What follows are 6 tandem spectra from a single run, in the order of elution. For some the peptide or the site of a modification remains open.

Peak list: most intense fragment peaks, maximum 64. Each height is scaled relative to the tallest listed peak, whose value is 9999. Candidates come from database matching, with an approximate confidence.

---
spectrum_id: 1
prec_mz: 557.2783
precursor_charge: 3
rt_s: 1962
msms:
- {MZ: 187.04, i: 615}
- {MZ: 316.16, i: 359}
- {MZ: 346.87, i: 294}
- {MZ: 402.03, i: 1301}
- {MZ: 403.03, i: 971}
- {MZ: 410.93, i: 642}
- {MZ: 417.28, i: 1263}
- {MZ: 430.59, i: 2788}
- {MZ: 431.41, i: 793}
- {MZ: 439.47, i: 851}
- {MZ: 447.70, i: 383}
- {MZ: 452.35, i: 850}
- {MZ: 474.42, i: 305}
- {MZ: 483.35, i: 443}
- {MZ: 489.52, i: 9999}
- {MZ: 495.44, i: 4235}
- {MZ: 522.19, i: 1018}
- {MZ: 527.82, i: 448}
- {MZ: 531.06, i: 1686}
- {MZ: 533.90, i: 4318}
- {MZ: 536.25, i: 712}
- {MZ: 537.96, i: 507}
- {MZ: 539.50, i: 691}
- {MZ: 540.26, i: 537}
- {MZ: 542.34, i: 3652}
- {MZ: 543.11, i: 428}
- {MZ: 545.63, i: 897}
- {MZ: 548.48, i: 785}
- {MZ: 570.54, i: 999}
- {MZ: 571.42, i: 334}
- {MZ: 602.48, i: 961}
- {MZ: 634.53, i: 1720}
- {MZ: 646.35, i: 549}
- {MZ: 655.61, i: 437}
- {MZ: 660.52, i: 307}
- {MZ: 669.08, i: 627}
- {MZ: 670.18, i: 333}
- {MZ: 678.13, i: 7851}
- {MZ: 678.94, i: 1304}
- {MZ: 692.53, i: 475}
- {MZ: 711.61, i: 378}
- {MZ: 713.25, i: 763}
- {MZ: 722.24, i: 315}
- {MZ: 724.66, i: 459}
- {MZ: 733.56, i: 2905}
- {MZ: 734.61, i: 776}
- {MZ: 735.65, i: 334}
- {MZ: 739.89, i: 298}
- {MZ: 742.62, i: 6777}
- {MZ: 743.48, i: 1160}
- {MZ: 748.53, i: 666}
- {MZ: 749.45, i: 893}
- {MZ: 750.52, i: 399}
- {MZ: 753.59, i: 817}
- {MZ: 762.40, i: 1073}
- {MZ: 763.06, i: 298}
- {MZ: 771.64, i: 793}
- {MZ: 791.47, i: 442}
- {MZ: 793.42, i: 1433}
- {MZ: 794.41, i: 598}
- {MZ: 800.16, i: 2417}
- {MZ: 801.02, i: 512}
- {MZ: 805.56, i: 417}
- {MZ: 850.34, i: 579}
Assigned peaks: y4 = 417.28, y6 +FK = 692.53, y7^2 +Q = 410.93, y10^2 +K[Carbamidomethyl]FD = 634.53, y11^2 +S = 678.13, y11^3 = 452.35, y12^2 +E = 742.62, y12^3 = 495.44, y13^2 +D = 800.16, y13^3 = 533.90, b2 +AD = 187.04, b3 +E = 316.16, b7 = 850.34, b13^2 = 762.40, y12-18^2 = 733.56, b13-18^2 = 753.59, b8^2 or y12-18^3 = 489.52
Top hit: ADESK[Carbamidomethyl]FDQFKGNVK (uncertain) or ADESKFDQFK[Carbamidomethyl]GNVK (outside chance) or ADESKFD[Carbamidomethyl]QFKGNVK (outside chance)
Precursor neutral mass: 1668.813 Da

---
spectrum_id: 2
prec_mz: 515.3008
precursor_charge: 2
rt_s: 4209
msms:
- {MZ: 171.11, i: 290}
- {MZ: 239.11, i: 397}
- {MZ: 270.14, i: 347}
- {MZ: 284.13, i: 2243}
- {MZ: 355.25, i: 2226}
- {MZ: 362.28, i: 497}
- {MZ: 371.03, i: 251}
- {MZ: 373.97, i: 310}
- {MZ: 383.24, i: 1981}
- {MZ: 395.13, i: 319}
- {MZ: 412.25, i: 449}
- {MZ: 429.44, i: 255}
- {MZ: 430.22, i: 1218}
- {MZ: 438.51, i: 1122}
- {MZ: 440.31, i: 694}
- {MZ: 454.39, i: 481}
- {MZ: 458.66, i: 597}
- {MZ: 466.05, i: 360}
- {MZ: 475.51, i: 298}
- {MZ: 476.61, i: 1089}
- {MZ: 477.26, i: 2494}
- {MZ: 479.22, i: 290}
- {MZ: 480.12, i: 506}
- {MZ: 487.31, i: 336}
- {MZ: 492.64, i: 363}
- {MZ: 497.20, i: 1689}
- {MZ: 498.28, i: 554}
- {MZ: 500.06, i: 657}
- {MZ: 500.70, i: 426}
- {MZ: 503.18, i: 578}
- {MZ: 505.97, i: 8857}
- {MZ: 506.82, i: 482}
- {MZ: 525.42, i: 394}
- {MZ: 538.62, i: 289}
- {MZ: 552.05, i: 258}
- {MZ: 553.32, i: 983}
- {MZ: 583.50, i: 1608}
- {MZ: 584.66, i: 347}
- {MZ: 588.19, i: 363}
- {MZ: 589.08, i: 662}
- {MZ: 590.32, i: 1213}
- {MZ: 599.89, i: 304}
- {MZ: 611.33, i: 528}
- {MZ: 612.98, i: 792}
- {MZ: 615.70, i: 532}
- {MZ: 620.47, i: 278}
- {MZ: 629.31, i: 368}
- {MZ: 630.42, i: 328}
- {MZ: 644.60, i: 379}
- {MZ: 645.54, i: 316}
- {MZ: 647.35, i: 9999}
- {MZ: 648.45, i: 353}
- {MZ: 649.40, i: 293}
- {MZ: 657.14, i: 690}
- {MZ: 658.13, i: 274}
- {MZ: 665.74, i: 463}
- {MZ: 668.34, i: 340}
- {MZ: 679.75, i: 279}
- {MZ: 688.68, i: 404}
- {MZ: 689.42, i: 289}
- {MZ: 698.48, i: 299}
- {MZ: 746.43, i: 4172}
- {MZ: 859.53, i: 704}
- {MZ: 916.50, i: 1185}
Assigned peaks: y4 = 362.28, y5 +N[Deamidated] = 477.26, y6 +I = 590.32, y7 +G = 647.35, y8 +V = 746.43, y9 +L = 859.53, y9^2 = 430.22, y10 +G = 916.50, b2 +IG = 171.11, b3 +L = 284.13, b4 +V = 383.24, b5 +G = 440.31, b6 +I = 553.32, b7 +N[Deamidated] = 668.34, y7-18 = 629.31, a4 = 355.25, a5 = 412.25, a6 = 525.42, p-18^2 = 505.97, y7 iso1 = 648.45
Top hit: IGLVGIN[Deamidated]GTGK (secure)
PTMs: deamidation on N7; Chemical formula: C45H80N12O15; Backbone bonds with an ion: 7 of 10; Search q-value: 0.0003; Precursor neutral mass: 1028.587 Da; Residues the ladder does not order: G8-K11

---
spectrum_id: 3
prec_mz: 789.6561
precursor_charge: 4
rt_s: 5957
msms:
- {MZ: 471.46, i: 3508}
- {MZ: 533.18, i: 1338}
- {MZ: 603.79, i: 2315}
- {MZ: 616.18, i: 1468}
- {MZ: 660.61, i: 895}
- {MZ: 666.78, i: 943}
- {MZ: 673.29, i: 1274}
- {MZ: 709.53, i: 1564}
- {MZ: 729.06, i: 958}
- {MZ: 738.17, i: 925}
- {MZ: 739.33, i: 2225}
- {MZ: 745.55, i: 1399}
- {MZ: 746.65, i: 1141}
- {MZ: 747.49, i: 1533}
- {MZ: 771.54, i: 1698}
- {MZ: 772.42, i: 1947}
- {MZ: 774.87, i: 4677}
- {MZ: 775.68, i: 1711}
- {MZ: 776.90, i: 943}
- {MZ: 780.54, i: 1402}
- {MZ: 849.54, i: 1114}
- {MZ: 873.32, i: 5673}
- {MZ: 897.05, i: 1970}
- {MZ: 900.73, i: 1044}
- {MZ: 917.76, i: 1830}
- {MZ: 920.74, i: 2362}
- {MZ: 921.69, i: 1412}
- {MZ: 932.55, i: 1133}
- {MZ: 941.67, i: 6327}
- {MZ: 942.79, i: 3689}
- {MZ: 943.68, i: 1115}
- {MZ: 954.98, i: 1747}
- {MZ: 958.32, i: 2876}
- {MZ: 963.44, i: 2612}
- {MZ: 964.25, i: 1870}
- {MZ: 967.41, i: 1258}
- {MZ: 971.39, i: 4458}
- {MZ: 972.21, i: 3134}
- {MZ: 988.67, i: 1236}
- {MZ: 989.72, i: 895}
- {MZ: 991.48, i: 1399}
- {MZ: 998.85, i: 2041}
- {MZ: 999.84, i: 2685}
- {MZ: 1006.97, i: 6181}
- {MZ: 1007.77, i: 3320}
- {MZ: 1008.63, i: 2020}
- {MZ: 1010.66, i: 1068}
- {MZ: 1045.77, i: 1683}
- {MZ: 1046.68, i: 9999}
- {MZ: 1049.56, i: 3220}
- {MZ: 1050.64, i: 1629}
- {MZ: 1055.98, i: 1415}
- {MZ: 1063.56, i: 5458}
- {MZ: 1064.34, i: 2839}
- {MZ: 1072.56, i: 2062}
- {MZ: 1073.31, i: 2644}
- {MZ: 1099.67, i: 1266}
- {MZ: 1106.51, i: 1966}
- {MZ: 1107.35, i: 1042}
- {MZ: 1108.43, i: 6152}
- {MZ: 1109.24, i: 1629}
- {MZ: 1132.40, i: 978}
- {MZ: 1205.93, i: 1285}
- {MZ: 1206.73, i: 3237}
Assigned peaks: y6 = 745.55, y8 +PV = 941.67, y8^2 = 471.46, y17^2 = 963.44, b6 = 747.49, b16^2 = 900.73, b19^2 +TDQ = 1072.56, b20^2 +A = 1108.43, b19-18^2 = 1063.56, b21^3 or y21^3 = 771.54, b9 or y19-18^2 = 1046.68, y8 iso1 = 942.79
Top hit: KQFNNN[Deamidated]PTTIAGFHLDTDQAPVLDELKK (outside chance) or KQFNN[Deamidated]NPTTIAGFHLDTDQAPVLDELKK (outside chance) or KQFN[Deamidated]NNPTTIAGFHLDTDQAPVLDELKK (outside chance) or KQ[Deamidated]FNNNPTTIAGFHLDTDQAPVLDELKK (outside chance)
Precursor neutral mass: 3154.595 Da

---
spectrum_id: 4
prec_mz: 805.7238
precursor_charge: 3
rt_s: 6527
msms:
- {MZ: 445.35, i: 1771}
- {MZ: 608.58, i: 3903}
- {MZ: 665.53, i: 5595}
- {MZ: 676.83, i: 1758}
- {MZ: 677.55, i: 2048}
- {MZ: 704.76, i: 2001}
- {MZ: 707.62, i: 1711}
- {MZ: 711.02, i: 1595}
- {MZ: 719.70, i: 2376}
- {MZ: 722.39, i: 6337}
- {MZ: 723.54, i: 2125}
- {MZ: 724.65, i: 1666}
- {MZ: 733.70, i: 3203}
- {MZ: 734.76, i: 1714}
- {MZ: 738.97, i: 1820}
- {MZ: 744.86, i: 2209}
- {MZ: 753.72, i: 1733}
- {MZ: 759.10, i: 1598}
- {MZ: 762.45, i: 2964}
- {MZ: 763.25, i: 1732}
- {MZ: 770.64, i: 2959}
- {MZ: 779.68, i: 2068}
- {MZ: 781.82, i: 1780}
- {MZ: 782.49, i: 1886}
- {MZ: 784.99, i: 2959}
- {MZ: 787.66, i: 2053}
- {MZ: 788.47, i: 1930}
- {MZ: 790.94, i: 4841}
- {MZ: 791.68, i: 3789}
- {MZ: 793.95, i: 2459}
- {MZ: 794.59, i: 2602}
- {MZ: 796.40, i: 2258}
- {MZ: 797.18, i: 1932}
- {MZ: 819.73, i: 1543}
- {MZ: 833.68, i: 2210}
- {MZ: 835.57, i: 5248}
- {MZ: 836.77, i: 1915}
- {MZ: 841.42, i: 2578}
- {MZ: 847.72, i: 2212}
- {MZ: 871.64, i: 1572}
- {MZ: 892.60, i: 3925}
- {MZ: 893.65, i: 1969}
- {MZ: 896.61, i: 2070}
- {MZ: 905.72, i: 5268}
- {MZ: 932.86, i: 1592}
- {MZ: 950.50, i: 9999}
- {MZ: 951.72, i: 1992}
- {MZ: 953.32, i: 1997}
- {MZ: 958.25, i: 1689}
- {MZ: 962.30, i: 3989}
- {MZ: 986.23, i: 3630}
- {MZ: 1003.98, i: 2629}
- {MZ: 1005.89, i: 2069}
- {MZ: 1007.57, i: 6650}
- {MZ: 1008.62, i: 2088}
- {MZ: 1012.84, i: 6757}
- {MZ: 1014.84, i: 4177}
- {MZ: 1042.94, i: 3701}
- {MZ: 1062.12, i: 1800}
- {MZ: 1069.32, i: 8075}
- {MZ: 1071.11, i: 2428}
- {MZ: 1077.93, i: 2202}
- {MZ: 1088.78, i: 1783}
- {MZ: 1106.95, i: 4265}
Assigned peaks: nothing assigned
Top hit: none found
Precursor neutral mass: 2414.150 Da

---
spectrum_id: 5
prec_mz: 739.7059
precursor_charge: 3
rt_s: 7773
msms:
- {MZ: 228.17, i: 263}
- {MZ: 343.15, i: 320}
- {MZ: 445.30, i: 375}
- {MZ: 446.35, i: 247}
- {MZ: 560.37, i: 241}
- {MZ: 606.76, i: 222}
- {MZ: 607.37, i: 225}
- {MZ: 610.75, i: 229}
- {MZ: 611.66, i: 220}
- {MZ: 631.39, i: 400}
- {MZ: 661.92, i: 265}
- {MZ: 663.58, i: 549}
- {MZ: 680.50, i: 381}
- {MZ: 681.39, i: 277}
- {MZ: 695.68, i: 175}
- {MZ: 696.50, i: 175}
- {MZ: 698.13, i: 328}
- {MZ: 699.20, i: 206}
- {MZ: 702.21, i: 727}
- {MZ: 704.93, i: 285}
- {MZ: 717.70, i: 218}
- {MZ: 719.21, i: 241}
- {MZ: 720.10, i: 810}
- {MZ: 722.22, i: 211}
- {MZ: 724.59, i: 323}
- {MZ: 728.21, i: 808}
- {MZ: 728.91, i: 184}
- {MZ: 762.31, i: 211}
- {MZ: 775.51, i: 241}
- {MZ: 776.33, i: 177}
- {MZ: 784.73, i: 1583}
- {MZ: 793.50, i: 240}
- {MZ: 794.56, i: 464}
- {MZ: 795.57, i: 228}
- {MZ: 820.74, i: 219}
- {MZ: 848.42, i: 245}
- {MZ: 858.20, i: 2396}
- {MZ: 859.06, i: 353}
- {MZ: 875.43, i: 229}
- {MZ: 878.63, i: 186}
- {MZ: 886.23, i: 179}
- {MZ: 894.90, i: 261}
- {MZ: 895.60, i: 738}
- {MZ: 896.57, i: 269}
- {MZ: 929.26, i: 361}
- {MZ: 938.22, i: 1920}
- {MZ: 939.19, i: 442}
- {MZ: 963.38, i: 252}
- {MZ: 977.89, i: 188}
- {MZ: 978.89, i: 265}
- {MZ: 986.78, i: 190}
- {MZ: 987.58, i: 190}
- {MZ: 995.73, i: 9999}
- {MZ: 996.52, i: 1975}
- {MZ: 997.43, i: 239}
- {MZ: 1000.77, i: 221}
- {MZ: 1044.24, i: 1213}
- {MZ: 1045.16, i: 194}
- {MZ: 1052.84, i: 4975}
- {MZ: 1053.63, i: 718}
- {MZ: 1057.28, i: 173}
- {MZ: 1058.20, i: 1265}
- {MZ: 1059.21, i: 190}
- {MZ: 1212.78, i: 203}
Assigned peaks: y3 +K[Carbamidomethyl]LK = 445.30, y4 +D = 560.37, y5 +A = 631.39, y7 +TY = 895.60, y10 +SMV = 1212.78, y10^2 = 606.76, y11^2 +L = 663.58, y12^2 +L = 720.10, y14^2 +FE = 858.20, y15^2 +C[Carbamidomethyl] = 938.22, y16^2 +D = 995.73, y17^2 +N = 1052.84, b2 +IN = 228.17, b3 +D = 343.15, b11^2 = 661.92, y17-17^2 = 1044.24, b6-17 = 762.31, b7-17 = 875.43, y13^2 or b13-18^2 = 784.73, y7 iso1 = 896.57
Top hit: INDC[Carbamidomethyl]FELLSMVTYADK[Carbamidomethyl]LK (uncertain) or INDC[Carbamidomethyl]FELLSMVTYAD[Carbamidomethyl]KLK (outside chance) or INDC[Carbamidomethyl]FELLSMVTYADKLK[Carbamidomethyl] (outside chance)
Precursor neutral mass: 2216.096 Da

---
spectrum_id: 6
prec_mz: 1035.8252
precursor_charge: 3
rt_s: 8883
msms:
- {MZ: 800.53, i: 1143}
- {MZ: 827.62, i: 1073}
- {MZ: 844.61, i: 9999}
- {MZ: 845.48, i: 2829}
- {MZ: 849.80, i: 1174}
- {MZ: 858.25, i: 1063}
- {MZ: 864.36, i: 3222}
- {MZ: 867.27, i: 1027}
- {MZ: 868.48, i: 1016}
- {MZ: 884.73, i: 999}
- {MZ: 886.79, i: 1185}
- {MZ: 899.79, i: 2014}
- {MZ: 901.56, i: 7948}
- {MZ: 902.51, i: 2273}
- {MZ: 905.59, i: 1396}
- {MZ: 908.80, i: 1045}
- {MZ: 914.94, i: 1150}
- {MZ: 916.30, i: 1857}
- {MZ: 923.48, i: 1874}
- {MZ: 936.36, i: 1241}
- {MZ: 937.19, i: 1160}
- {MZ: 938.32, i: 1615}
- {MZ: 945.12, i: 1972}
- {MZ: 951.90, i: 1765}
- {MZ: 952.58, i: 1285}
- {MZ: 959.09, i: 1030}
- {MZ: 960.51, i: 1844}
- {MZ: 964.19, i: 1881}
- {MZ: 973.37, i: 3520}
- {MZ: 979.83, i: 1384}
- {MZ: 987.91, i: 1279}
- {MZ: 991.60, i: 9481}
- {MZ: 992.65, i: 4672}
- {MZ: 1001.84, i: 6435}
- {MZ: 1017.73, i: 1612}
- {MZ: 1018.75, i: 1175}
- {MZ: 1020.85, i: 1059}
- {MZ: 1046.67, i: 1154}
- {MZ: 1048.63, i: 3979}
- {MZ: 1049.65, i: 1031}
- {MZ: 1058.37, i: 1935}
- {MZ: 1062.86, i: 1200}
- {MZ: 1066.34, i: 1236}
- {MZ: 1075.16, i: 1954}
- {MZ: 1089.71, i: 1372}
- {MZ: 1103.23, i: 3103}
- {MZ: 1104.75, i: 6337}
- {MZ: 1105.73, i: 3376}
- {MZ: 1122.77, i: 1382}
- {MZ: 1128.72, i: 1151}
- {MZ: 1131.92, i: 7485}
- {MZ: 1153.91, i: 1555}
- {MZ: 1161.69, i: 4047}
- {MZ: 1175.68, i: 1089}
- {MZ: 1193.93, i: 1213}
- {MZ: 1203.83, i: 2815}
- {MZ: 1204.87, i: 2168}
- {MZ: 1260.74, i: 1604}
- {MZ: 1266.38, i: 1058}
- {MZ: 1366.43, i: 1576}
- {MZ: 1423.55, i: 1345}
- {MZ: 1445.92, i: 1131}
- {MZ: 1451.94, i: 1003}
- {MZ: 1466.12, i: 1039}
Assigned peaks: y8 = 844.61, y9 +F = 991.60, y10 +I = 1104.75, y11 +V = 1203.83, b9 = 1175.68, b16^2 = 1001.84, b17^2 +I = 1058.37, b18^2 +F = 1131.92, b24^2 = 1451.94, y8 iso1 = 845.48, y9 iso1 = 992.65, y10 iso1 = 1105.73, y11 iso1 = 1204.87
Top hit: IEESDMYLH[Carbamidomethyl]PDLDTWVIFPWTAGQGK (outside chance)
Precursor neutral mass: 3104.454 Da

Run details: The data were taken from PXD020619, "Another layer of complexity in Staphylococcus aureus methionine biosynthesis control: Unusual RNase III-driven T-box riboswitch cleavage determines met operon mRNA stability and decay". The biological material was derived from Staphylococcus aureus subsp. aureus str. Newman. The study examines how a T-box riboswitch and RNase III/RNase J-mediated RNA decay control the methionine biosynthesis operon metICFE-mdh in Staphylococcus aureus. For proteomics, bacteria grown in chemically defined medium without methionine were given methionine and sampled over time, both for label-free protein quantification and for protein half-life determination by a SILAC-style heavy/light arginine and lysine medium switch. Glass-bead lysis, TCEP reduction, iodoacetamide alkylation, tryptic in-solution digest, C18 ZipTip desalting; nanoLC (20 cm C18, 180 min acetonitrile gradient) on Orbitrap Elite/Velos Pro, full scan at 60,000 resolution, top-20 CID MS/MS in ion trap. Recorded for this sample: strain: Newman; material: cells; medium: chemically defined medium without methionine; treatment: methionine addition after methionine deprivation; dose: 10 mM methionine; time: 240 min after methionine addition; method: Orbitrap Elite, label-free. Peptides were produced with trypsin as the protease. Note that fragmentation was by CID. Fragment m/z values are accurate only to about 0.5.